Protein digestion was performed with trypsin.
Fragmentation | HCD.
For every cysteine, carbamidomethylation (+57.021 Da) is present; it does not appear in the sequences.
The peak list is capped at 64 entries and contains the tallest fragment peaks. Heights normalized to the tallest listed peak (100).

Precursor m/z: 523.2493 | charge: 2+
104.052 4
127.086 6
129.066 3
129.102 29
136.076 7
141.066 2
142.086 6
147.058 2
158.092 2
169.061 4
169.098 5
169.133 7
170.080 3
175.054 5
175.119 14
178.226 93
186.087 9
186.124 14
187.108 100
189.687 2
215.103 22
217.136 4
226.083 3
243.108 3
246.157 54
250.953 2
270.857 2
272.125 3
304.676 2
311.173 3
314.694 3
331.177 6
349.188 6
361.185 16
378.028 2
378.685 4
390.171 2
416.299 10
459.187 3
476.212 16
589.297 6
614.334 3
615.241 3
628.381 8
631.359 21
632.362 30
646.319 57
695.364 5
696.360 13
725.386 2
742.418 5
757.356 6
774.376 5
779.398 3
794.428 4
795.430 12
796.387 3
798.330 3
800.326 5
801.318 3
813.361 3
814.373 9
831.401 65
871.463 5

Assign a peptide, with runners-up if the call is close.
DVGQGLDDAR
Reliability: almost certain

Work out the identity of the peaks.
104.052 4 ?
127.086 6 ?
129.066 3 ?
129.102 29 ?
136.076 7 ?
141.066 2 ?
142.086 6 ?
147.058 2 ?
158.092 2 y1-NH3
169.061 4 ?
169.098 5 ?
169.133 7 ?
170.080 3 ?
175.054 5 ?
175.119 14 y1
178.226 93 ?
186.087 9 int. GQ
186.124 14 ?
187.108 100 a2
189.687 2 ?
215.103 22 b2
217.136 4 ?
226.083 3 ?
243.108 3 int. GQG
246.157 54 y2
250.953 2 ?
270.857 2 ?
272.125 3 b3
304.676 2 ?
311.173 3 ?
314.694 3 ?
331.177 6 ?
349.188 6 ?
361.185 16 y3
378.028 2 ?
378.685 4 y7-H2O++
390.171 2 ?
416.299 10 ?
459.187 3 y4-NH3
476.212 16 y4
589.297 6 y5
614.334 3 ?
615.241 3 ?
628.381 8 ?
631.359 21 ?
632.362 30 ?
646.319 57 y6
695.364 5 ?
696.360 13 ?
725.386 2 ?
742.418 5 ?
757.356 6 y7-NH3
774.376 5 y7
779.398 3 ?
794.428 4 ?
795.430 12 ?
796.387 3 ?
798.330 3 ?
800.326 5 ?
801.318 3 ?
813.361 3 ?
814.373 9 y8-NH3
831.401 65 y8
871.463 5 ?